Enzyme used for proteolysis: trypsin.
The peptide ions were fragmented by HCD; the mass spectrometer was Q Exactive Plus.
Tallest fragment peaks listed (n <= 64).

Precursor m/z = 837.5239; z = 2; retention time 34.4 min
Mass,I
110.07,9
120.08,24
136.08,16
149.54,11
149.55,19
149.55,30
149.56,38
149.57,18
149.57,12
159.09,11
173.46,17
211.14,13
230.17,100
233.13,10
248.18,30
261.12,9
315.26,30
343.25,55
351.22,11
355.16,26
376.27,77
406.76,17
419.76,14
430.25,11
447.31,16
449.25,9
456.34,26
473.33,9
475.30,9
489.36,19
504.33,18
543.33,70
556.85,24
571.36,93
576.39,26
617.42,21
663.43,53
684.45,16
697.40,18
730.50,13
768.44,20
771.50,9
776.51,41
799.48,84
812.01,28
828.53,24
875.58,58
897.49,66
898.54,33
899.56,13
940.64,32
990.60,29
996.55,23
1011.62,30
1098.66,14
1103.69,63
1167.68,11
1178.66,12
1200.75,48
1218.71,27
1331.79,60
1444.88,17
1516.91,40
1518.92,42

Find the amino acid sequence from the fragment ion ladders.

A precursor at m/z 837.5239 with charge 2+ means a neutral mass of 1673.033 Da.

y series, read from the C-terminus, starting from water plus a proton (19.018):
y1 376.27: +357.25 = K(+229.16)
y2 489.36: +113.09 = L/I
y3 576.39: +87.03 = S
y4 663.43: +87.04 = S
y5 776.51: +113.08 = L/I
y6 875.58: +99.07 = V
y7 990.60: +115.02 = D
y8 1103.69: +113.09 = L/I
y9 1218.71: +115.02 = D
y10 1331.79: +113.08 = L/I
From: last y ion; to: whole peptide (MH+); difference: 342.25 = L/I with the terminal +229.16

Reading the b ions from the N-terminus, with a proton (1.007) as the start:
b1 343.25: +342.24 = L/I with the terminal +229.16
b2 456.34: +113.09 = L/I
b3 571.36: +115.02 = D
b4 684.45: +113.09 = L/I
b5 799.48: +115.03 = D
b6 898.54: +99.06 = V
b7 1011.62: +113.08 = L/I
b8 1098.66: +87.04 = S
What is left from the last b ion to MH+ less water: 557.37 = a gap, not read here

For the matched peptide, [TMT6plex]-ILDLDVISSLK[TMT6plex], the calculated mass is 1673.038 Da. The steps do not tell L from I, so the letters chosen there are not shown by the ladders.

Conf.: 99%
Identified fragments: 230.17 = cleaved tag; 315.26 = a1; 343.25 = b1; 376.27 = y1; 456.34 = b2; 489.36 = y2; 571.36 = b3; 576.39 = y3; 663.43 = y4; 684.45 = b4; 776.51 = y5; 799.48 = b5; 828.53 = prec-H2O^2; 875.58 = y6; 898.54 = b6; 990.60 = y7; 1011.62 = b7; 1098.66 = b8; 1103.69 = y8; 1167.68 = b9-H2O; 1218.71 = y9; 1331.79 = y10